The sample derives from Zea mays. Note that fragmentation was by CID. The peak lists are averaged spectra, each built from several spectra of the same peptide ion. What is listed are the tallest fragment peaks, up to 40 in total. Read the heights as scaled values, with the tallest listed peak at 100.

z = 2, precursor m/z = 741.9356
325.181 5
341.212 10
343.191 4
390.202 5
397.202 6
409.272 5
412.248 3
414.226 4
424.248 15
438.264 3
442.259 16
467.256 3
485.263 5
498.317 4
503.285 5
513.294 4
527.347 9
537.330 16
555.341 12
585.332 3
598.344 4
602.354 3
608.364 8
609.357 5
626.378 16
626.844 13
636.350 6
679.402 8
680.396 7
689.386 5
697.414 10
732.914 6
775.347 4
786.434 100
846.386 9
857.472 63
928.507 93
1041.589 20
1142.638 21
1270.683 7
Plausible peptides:
1) LVQTLAAPSVLSQR [99%]
Modifications: none
Elemental formula: C65H115N19O20
Calculated mass: 1481.8566 Da
Bond coverage: 10 of 13
Residues whose order the peaks leave open: L1-V2, S12-R14
Identified fragments:
325.181 5 int QTL-H2O
341.212 10 b3
343.191 4 int QTL
390.202 5 y3
397.202 6 none
409.272 5 none
412.248 3 none
414.226 4 int QTLA
424.248 15 b4-H2O
438.264 3 none
442.259 16 b4
467.256 3 none
485.263 5 none
498.317 4 none
503.285 5 y4
513.294 4 none
527.347 9 a5
537.330 16 b5-H2O
555.341 12 b5
585.332 3 y5-NH3
598.344 4 none
602.354 3 y5
608.364 8 b6-H2O
609.357 5 b6-NH3
626.378 16 b6
626.844 13 y12-H2O 2+
636.350 6 none
679.402 8 b7-H2O
680.396 7 b7-H2O isotope
689.386 5 y6
697.414 10 b7
732.914 6 precursor-H2O 2+
775.347 4 none
786.434 100 y7
846.386 9 none
857.472 63 y8
928.507 93 y9
1041.589 20 y10
1142.638 21 y11
1270.683 7 y12